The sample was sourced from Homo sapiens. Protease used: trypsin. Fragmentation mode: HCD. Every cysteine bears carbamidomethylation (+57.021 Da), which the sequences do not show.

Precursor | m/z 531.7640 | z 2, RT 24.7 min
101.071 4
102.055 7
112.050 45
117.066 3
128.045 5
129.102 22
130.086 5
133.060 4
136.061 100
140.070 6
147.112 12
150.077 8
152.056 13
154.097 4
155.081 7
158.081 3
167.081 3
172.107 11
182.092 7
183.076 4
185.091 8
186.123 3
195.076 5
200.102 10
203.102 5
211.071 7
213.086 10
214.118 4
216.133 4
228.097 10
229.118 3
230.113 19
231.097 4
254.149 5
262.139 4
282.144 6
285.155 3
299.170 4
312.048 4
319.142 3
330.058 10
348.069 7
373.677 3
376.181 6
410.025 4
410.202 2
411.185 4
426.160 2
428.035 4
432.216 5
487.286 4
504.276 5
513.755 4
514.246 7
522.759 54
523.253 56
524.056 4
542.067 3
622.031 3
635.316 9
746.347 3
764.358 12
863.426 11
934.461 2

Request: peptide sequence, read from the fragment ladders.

Taking the precursor at m/z 531.7640 with its charge of 2+, we get a neutral mass of 1061.513 Da.

We read the y series from the C-terminus, starting from water plus a proton (19.018):
y1 147.112: +128.094 = K
y2 262.139: +115.027 = D
y3 376.181: +114.042 = N
y4 504.276: +128.095 = K
y5 635.316: +131.040 = M
y6 764.358: +129.042 = E
y7 863.426: +99.068 = V
y8 934.461: +71.035 = A
Whole peptide (MH+) minus the last y ion: 128.06 = Q

b series read N-terminus first; origin at a proton (1.007):
b2 200.102: +199.095 = a gap that may be A + Q (this step gives no order)
b3 299.170: +99.068 = V

Result: QAVEMKNDK, 1061.518 Da (calculated).

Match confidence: secure, 99%
Explained peaks: 101.07 a1; 102.06 imm(E); 129.10 y1-H2O; 130.09 y1-NH3; 147.11 y1; 172.11 a2; 182.09 b2-H2O; 183.08 b2-NH3; 200.10 b2; 262.14 y2; 282.14 b3-NH3; 299.17 b3; 373.68 y6-H2O 2+; 376.18 y3; 410.20 b4-H2O; 411.19 b4-NH3; 432.22 y7 2+; 504.28 y4; 522.76 p-H2O 2+; 523.25 p-NH3 2+; 635.32 y5; 746.35 y6-H2O; 764.36 y6; 863.43 y7; 934.46 y8